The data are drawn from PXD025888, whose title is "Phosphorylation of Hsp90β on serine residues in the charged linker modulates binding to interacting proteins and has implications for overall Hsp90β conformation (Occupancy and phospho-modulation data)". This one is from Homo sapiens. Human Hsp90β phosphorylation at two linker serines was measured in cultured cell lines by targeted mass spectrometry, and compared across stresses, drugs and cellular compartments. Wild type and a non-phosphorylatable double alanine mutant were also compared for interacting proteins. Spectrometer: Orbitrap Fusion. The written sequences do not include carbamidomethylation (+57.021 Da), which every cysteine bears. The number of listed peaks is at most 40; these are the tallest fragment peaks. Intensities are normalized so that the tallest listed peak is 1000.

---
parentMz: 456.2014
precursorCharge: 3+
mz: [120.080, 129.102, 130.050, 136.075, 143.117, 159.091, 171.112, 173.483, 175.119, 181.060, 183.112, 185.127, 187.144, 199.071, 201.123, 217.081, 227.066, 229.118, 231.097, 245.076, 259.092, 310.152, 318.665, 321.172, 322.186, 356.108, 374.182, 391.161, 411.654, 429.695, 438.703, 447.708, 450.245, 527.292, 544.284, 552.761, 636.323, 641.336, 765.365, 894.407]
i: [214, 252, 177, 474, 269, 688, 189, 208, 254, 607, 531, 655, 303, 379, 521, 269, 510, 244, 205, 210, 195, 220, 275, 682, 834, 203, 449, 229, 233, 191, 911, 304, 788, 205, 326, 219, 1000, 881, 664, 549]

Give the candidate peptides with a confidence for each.
EDEVEEWQHR(+10) [99%]

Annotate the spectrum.
immonium W: 159.09
y1+: 185.13
int EV-CO: 201.12
a2+: 217.08
b2-H2O+: 227.07
int EV: 229.12
int EE-CO: 231.10
b2+: 245.08
int EE: 259.09
y4-NH3++: 310.15
y4++: 318.67
y2+: 322.19
b3-H2O+: 356.11
y5-H2O++: 374.18
y6-H2O++: 438.70
y6++: 447.71
y3+: 450.25
y8-H2O++: 552.76
y4+: 636.32
y5+: 765.37
y6+: 894.41

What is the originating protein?
Ezrin (EZR, P15311), residues 439 to 448.

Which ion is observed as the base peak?
The peak at m/z 636.323 belongs to y4+, i.e. the last 4 residues (WQHR), charge 1+.

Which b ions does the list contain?
b2.

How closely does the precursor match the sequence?
Theoretical m/z 456.2014; mass error -0.1 ppm.